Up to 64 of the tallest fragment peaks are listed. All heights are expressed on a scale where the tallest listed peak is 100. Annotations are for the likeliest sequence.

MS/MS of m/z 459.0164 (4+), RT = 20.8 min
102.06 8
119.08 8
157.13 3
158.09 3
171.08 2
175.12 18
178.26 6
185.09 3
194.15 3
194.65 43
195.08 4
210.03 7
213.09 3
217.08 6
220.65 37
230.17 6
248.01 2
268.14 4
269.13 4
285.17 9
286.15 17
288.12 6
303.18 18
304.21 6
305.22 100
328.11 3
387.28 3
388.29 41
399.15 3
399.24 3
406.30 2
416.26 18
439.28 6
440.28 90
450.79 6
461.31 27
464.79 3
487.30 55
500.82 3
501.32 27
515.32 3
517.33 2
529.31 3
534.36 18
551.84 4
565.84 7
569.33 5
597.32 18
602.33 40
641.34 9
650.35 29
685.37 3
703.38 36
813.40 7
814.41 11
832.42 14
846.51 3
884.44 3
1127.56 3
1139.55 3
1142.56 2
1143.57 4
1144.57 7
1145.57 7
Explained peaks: Imm-E at 102.06; y1-NH3 at 158.09; y1 at 175.12; y2-H2O at 285.17; y2-NH3 at 286.15; internal TDA at 288.12; y2 at 303.18; whole tag at 305.22; y3-NH3 at 399.24; y3 at 416.26; y4 at 487.30; b3^2 at 501.32; b4^2 at 565.84; y5 at 602.33; y6-H2O at 685.37; y6 at 703.38; y7-H2O at 814.41; y7 at 832.42
Likeliest peptide: (+304.21)-TK(+304.21)YETDAIQR (confident, 99%)
Modified residues: a TMTpro tag on the N-terminus and a TMTpro tag on K2
Calculated mass: 1832.0289 Da
Precursor mass error: +4.1 ppm
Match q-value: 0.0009
Observed mass: 1832.036 Da
Stretches of unproven order: T1-Y3

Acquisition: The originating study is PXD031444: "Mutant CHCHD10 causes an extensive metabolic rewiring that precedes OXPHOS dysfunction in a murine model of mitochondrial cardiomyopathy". Species of origin: Mus musculus. Conditions of this sample: material: heart. The protease here was trypsin. The instrument in this experiment was Orbitrap Fusion Lumos; ions were fragmented by HCD.